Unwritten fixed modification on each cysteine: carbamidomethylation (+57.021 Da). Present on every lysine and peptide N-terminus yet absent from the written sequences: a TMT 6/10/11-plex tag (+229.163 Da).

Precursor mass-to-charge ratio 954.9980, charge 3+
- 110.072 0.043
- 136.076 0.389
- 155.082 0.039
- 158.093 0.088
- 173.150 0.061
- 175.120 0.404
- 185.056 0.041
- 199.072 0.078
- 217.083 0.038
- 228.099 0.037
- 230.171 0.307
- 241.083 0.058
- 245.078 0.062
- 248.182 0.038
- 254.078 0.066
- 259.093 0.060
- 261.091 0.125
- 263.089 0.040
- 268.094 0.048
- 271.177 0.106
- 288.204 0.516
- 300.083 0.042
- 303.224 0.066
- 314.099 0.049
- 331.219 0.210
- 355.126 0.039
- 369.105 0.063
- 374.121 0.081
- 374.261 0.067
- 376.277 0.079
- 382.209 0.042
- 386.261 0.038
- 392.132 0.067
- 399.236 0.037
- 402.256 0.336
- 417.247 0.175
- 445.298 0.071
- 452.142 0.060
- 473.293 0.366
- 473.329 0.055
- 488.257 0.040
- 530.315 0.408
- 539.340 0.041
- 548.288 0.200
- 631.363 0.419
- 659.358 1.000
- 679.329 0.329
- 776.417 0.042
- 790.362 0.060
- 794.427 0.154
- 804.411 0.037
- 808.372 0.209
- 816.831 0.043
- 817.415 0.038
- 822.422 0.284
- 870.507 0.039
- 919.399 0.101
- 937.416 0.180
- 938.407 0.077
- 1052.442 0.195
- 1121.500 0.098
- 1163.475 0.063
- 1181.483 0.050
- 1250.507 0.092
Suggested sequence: TAAGEYDS(ph)DS(ph)ES(ph)EDEEMMEIR 99%
PTMs: phosphorylation on S8, phosphorylation on S10 and phosphorylation on S12
Chemical formula: C102[13C]4H167N25[15N]O56P3S2
Monoisotopic mass: 2861.9778 Da
Observed mass: 2861.972 Da
Residues the ladder does not order: D7-S12, D14-E15
Fragment assignments:
136.076: Y immonium
158.093: y1-NH3
175.120: y1
217.083: ED-CO internal
230.171: whole tag
241.083: EE-H2O internal
245.078: ED internal
259.093: EE internal
261.091: EM internal
263.089: MM internal
271.177: y2-NH3
288.204: y2
303.224: a1
331.219: b1
374.121: EDE internal
374.261: a2
392.132: EMM internal
399.236: y3-H2O
402.256: b2
417.247: y3
445.298: a3
473.293: b3
530.315: b4
548.288: y4
631.363: a5
659.358: b5
679.329: y5
790.362: y6-H2O
794.427: a6
804.411: b6-H2O
808.372: y6
822.422: b6
919.399: y7-H2O
1052.442: y8
1121.500: b9-H3PO4
1163.475: y9-H2O
1181.483: y9
1250.507: y10-H3PO4

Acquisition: Organism(s): Mus musculus. Sample conditions: strain: C57BL/6J; material: pancreatic islets.